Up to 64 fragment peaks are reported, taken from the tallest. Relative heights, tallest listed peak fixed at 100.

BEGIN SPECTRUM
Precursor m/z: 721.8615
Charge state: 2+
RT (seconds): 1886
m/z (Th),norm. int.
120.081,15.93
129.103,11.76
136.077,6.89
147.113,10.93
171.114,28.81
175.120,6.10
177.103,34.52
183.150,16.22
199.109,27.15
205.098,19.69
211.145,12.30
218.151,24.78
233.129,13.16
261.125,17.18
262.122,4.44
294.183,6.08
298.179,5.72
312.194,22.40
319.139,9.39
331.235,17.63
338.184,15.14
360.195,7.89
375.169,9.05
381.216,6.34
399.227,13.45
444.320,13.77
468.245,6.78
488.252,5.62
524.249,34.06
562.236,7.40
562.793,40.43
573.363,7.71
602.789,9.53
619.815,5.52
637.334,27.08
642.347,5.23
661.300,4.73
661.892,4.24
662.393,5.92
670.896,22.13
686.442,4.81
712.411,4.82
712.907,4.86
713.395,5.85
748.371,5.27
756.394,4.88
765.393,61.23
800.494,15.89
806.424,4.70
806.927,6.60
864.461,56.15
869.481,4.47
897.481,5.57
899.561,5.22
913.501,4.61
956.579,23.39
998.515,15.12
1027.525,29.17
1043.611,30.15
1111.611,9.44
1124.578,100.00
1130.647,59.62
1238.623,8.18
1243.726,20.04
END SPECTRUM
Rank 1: GFNPYVQLGEYR 0.99
Modifications: none; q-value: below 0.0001; Taxon: Nitratidesulfovibrio vulgaris
Fragment ions: Imm-F = 120.08, Imm-Y = 136.08, LG internal = 171.11, y_1 = 175.12, a_2 = 177.10, b_2 = 205.10, PY-CO internal = 233.13, PY internal = 261.13, FN internal = 262.12, b_3 = 319.14, y_2 = 338.18, PYV internal = 360.20, NPY internal = 375.17, PYVQ internal = 488.25, y_4 = 524.25, b_5-NH3 = 562.24, y_9++ = 562.79, y_10++ = 619.82, y_5 = 637.33, b_6-NH3 = 661.30, y_6-NH3 = 748.37, y_6 = 765.39, y_7 = 864.46, y_8 = 1027.53, y_9 = 1124.58, y_10 = 1238.62
Probable second peptide in the scan: TPLSSGVNLEIIAK, 2+, precursor 721.42. Ions: y_1 = 147.11, b_2 = 199.11, y_2 = 218.15, b_3 = 312.19, y_3 = 331.24, b_4 = 399.23, y_4 = 444.32, y_5 = 573.36, b_7 = 642.35, b_8 = 756.39, y_7 = 800.49, b_9 = 869.48, y_8 = 899.56, y_9 = 956.58, b_10 = 998.52, y_10 = 1043.61, b_11 = 1111.61, y_11 = 1130.65, y_12 = 1243.73

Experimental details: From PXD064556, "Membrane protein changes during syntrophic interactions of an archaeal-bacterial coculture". Species listed for the study: Nitratidesulfovibrio vulgaris str. Hildenborough and Methanococcus maripaludis S2. Digest: trypsin. Fragment spectra were generated by HCD and measured on Orbitrap Exploris 480.